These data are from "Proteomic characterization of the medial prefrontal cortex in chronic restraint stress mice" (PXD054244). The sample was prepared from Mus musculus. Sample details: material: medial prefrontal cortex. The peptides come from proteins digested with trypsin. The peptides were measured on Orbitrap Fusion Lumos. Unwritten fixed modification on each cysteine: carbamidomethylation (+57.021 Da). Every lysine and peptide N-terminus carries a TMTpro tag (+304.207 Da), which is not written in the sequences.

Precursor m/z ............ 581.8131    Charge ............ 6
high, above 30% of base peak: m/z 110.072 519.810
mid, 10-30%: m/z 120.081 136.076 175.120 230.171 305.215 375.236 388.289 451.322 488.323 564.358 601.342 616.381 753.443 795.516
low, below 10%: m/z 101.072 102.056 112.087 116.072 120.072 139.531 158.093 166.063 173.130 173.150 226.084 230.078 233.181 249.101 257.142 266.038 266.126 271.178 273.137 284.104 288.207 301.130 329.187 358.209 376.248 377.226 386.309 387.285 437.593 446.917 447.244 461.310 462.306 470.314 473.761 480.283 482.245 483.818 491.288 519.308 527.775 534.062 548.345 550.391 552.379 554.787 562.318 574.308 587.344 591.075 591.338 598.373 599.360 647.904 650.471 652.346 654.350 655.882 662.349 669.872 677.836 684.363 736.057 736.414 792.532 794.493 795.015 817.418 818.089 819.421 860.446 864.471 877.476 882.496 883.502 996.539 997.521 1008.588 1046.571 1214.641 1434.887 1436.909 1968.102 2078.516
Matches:
#1 ADKDYHFKVDNDENEHQLSLR	0.99
PTMs: only the fixed ones; Formula: C134[13C]21H240N36[15N]6O48; Theoretical neutral mass: 3484.8157 Da; Explained intensity: 63%; Cleavages seen: 14 of 20; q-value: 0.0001; Protein: Nucleophosmin (Npm1, Q61937); Location: 25-45; Protein's organism: Mus musculus; Observed mass: 3484.835 Da; Residues whose order the peaks leave open: K3-D4, F7-D10, N11-E13
Ion assignments: 175.120 (y1); 288.207 (y2); 375.236 (y3); 488.323 (y4); 616.381 (y5); 753.443 (y6); 377.226 (y6++); 882.496 (y7); 996.539 (y8); 677.836 (y11++); 376.248 (b1); 491.288 (b2); 519.810 (b4++); 601.342 (b5++); 669.872 (b6++); 446.917 (b6+++); 158.093 (y1-NH3); 271.178 (y2-NH3); 358.209 (y3-NH3); 470.314 (y4-H2O); 598.373 (y5-H2O); 599.360 (y5-NH3); 736.414 (y6-NH3); 864.471 (y7-H2O); 230.078 (DN internal); 266.126 (HQ internal); 273.137 (YH-CO internal); 301.130 (YH internal); 329.187 (QLS internal); 101.072 (immonium Q); 102.056 (immonium E); 110.072 (immonium H); 112.087 (immonium R-NH3); 120.081 (immonium F); 136.076 (immonium Y); 305.215 (tag ion); 883.502 (y7 M+1)